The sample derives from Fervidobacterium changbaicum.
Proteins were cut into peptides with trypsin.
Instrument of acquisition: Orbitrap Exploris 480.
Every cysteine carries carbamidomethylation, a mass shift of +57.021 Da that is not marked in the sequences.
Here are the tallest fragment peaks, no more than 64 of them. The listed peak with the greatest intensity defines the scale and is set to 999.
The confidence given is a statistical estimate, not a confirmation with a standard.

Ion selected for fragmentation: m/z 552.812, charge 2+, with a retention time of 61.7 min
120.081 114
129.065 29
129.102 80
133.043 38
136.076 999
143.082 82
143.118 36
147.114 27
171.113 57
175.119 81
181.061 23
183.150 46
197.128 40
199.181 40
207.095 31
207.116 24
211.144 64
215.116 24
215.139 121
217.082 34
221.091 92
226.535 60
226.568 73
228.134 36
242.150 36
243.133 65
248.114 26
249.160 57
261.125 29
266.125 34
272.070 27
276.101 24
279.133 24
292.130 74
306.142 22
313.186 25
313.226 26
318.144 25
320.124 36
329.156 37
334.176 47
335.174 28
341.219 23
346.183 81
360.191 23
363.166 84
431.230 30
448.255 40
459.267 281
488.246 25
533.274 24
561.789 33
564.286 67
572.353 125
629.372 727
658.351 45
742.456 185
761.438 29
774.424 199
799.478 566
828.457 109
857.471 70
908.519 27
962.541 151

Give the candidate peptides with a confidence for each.
AAYGLGIINGR
Chance of being right: 99%

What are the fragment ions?
136.076 immonium Y
143.082 b2
143.118 internal GL-CO
171.113 internal GL
175.119 y1
215.116 y2-NH3
221.091 internal YG
228.134 internal IN
292.130 internal AYG
306.142 b3
329.156 y3-NH3
334.176 internal YGL
341.219 internal IIN
346.183 y3
363.166 b4
459.267 y4
533.274 b6
572.353 y5
629.372 y6
742.456 y7
799.478 y8
962.541 y9

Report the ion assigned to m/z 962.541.
m/z 962.541 is assigned as y9, that is, the last 9 residues (YGLGIINGR), charge 1+.

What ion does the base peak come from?
m/z 136.076 is assigned as immonium Y, that is, the immonium ion of tyrosine.

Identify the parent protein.
peptidoglycan glycosyltransferase (CBS1_03150, A0ABX5QR04), residues 313 to 323.